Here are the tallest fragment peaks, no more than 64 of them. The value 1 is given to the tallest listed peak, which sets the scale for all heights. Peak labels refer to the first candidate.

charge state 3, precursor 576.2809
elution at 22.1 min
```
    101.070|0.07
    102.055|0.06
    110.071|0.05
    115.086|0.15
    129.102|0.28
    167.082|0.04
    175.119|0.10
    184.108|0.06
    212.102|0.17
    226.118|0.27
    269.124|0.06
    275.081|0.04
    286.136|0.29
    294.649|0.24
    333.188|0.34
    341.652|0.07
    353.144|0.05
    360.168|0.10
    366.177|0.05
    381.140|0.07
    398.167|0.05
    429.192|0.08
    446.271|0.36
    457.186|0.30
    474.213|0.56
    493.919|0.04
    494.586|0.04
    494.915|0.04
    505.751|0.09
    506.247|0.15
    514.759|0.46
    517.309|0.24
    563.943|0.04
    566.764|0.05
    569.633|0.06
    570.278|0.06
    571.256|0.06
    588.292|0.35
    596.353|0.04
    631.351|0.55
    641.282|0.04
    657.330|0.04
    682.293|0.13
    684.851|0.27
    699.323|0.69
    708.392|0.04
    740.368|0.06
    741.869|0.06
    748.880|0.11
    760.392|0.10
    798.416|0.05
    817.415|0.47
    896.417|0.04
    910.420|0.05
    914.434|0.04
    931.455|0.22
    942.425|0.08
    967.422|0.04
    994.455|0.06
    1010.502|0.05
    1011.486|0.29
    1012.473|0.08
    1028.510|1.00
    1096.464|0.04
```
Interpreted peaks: 175.12: y1 +R; 333.19: y3 +SA; 446.27: y4 +I; 517.31: y5 +A; 631.35: y6 +N; 760.39: y7 +E; 817.42: y8 +G; 931.46: y9 +N; 1028.51: y10 +P; 514.76: y10²⁺; 360.17: b3 +KAC(+57.02); 474.21: b4 +N; 286.14: b5²⁺ +P; 699.32: b6 +Q; 910.42: b8 +PN; 641.28: b12²⁺; 914.43: y9-NH3; 1010.50: y10-H2O; 1011.49: y10-NH3; 505.75: y10-H2O²⁺; 506.25: y10-NH3²⁺; 457.19: b4-NH3; 682.29: b6-NH3; 341.65: b6-NH3²⁺; 570.28: p-H2O³⁺; 184.11: int NP-CO; 212.10: int NP; 226.12: int PQ; 269.12: int PNG; 275.08: int C(+57.02)N; 398.17: int PNGE; 101.07: imm. Q; 102.06: imm. E
Peptide candidates:
1. KAC(+57.02)NPQPNGENAISAR - near certain
Monoisotopic mass: 1725.8217 Da
Neutral mass: 1725.821 Da
Residues the ladder does not order: K1-C3, S14-A15

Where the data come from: The sample derives from Homo sapiens. Fragmentation type: HCD.